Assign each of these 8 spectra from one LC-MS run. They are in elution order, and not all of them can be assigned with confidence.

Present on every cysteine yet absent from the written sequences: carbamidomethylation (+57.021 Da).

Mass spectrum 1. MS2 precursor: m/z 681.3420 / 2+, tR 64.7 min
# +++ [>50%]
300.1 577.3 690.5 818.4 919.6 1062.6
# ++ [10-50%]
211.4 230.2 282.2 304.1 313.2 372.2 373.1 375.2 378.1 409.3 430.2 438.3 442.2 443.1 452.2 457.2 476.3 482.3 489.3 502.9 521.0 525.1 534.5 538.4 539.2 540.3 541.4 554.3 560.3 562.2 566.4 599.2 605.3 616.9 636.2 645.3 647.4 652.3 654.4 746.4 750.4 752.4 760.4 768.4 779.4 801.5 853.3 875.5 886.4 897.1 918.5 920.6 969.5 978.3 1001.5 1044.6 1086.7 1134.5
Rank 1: NNAE(+14.02)TQLTTAER
ID confidence: good, 90%
Next best: none
What each peak is:
ion	m/z
b3-H2O	282.2
b3	300.1
y2	304.1
y3	375.2
b4	443.1
y4	476.3
y5-NH3	560.3
y5	577.3
b6-H2O	654.4
y6	690.5
b7-NH3	768.4
y7	818.4
b8	886.4
y8	919.6
y8+i	920.6
b9-H2O	969.5
y9-H2O	1044.6
y9	1062.6

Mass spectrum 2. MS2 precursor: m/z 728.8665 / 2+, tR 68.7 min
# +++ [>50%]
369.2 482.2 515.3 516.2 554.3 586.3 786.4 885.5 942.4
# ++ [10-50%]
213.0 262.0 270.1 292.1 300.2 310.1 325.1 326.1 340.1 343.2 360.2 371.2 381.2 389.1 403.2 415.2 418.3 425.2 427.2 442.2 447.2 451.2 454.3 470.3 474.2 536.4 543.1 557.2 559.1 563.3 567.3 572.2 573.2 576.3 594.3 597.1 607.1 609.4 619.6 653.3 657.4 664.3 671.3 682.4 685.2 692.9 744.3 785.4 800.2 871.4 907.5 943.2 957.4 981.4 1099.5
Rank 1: EVEE(+14.02)AVEAAPAAEK
ID confidence: fair, 80%
Next best: EVE(+14.02)EAVEAAPAAEK [speculative, 5%]
Too few site-determining ions to place the modification firmly.
What each peak is for the leading candidate:
ion	m/z
b3-H2O	340.1
y4	418.3
y5	515.3
b5-H2O	554.3
b5	572.2
y6	586.3
b6-H2O	653.3
y7	657.4
y13²⁺	664.3
b6	671.3
y8	786.4
b8	871.4
y9	885.5
b9	942.4
b9+i	943.2
y11	1099.5

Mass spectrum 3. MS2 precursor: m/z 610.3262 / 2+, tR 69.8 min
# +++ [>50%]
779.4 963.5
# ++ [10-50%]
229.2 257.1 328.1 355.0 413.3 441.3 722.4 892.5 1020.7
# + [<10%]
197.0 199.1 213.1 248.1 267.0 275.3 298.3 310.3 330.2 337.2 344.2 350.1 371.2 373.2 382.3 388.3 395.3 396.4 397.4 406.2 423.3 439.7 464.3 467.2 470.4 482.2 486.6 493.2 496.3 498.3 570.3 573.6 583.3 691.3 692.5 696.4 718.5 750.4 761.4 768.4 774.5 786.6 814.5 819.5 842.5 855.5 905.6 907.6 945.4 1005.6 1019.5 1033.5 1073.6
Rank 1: IE(+14.02)AIGNTTMQK
ID confidence: good, 90%
Next best: none
What each peak is:
ion	m/z
a2	229.2
b2	257.1
y2	275.3
b3-H2O	310.3
b3	328.1
y3	406.2
a4	413.3
b4-H2O	423.3
b4	441.3
b5	498.3
b7-NH3	696.4
y6	722.4
y7-H2O	761.4
y7	779.4
b8	814.5
y8	892.5
y9	963.5
b10	1073.6

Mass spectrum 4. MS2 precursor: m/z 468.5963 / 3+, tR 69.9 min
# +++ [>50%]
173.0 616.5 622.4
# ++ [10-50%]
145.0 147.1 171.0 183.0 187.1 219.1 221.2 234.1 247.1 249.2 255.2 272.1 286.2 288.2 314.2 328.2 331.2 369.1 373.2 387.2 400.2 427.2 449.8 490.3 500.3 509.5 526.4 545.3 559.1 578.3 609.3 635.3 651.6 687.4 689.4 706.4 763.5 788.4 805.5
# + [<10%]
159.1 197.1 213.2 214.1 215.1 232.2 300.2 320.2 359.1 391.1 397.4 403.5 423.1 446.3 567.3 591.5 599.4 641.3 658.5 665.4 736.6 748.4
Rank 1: TADVLVVN(+0.98)GHHIK
ID confidence: good, 95%
Next best: none
What each peak is:
ion	m/z
y1	147.1
b2	173.0
b3	288.2
b6²⁺	300.2
b4	387.2
y3	397.4
y7²⁺	403.5
b5	500.3
y9²⁺	509.5
y10²⁺	559.1
y5	591.5
b6	599.4
y11²⁺	616.5
y6-NH3	689.4
y6	706.4
y7	805.5

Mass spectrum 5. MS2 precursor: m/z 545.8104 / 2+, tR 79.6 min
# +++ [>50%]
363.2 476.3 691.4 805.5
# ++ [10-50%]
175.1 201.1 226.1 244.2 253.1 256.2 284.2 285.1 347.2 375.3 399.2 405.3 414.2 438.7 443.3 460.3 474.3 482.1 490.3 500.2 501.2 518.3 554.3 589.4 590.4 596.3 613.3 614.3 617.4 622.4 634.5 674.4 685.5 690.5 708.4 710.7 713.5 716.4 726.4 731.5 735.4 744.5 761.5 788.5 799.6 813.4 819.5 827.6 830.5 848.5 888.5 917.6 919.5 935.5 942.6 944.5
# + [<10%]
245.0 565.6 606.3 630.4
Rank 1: VAASSGVLMVR isolated at M+1
ID confidence: firm, 99%
Next best: none
What each peak is:
ion	m/z
y1	175.1
y2-H2O	256.2
y3	405.3
y9²⁺	460.3
y4-NH3	501.2
y4	518.3
b7-H2O	554.3
y5	617.4
y6	674.4
b8	685.5
y7	761.5
y8	848.5
y9	919.5

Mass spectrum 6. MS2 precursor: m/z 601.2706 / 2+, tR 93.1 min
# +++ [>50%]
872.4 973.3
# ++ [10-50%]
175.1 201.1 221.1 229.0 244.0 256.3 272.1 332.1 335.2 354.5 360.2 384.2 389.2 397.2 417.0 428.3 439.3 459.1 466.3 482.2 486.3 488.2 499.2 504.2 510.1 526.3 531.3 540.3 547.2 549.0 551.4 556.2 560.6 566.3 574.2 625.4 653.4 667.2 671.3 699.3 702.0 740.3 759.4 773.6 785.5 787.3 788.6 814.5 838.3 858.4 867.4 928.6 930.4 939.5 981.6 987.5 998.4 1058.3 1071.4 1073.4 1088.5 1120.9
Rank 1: IDTSCE(+14.02)FMGK
ID confidence: good, 90%
Next best: none
What each peak is:
ion	m/z
a2	201.1
b2	229.0
y3	335.2
a4	389.2
y4	482.2
y5	625.4
y6	785.5
b7	867.4
y7	872.4
y8	973.3
b8	998.4
y9-NH3	1071.4
y9	1088.5

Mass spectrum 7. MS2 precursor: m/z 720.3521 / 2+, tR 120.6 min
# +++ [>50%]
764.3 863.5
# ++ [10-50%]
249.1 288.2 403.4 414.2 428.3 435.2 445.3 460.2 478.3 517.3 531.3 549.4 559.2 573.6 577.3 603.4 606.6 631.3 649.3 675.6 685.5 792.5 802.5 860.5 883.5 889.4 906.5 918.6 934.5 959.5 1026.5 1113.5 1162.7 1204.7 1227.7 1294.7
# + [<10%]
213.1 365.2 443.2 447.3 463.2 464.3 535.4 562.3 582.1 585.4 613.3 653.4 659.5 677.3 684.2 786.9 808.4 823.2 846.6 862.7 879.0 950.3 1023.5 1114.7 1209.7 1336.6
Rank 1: IVNSYVN(+0.98)DVMER
ID confidence: firm, 98%
Next best: none
What each peak is:
ion	m/z
b2	213.1
b4	414.2
y3	435.2
y4-NH3	517.3
a5	549.4
b5-H2O	559.2
b5	577.3
y5-H2O	631.3
y5	649.3
y6	764.3
y7	863.5
b8-NH3	889.4
b8	906.5
y8	1026.5
y9	1113.5
y9+i	1114.7
y10-H2O	1209.7
y10	1227.7

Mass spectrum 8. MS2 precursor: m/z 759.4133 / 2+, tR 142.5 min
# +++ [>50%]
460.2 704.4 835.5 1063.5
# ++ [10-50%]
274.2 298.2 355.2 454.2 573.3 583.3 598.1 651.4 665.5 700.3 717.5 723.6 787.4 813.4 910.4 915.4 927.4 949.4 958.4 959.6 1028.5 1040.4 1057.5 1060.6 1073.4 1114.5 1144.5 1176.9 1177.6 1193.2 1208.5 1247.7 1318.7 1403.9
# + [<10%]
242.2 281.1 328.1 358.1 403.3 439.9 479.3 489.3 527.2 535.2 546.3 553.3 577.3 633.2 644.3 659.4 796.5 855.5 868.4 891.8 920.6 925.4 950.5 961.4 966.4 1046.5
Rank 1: VVAALNNMMIGEVR isolated at M+1
ID confidence: firm, 99%
Next best: none
What each peak is:
ion	m/z
a3	242.2
y2	274.2
y3	403.3
b5	454.2
y4	460.2
y5	573.3
y6	704.4
b8	813.4
y7	835.5
b9-NH3	927.4
y8	949.4
y8+i	950.5
b10	1057.5
y9	1063.5
b11	1114.5
y11	1247.7
y12	1318.7

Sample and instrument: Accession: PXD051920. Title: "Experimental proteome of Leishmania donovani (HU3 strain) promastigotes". In terms of species, the sample is from Leishmania donovani. Cleaved with trypsin. The spectra were recorded on LTQ Orbitrap Velos. Fragment m/z values are accurate only to about 0.5.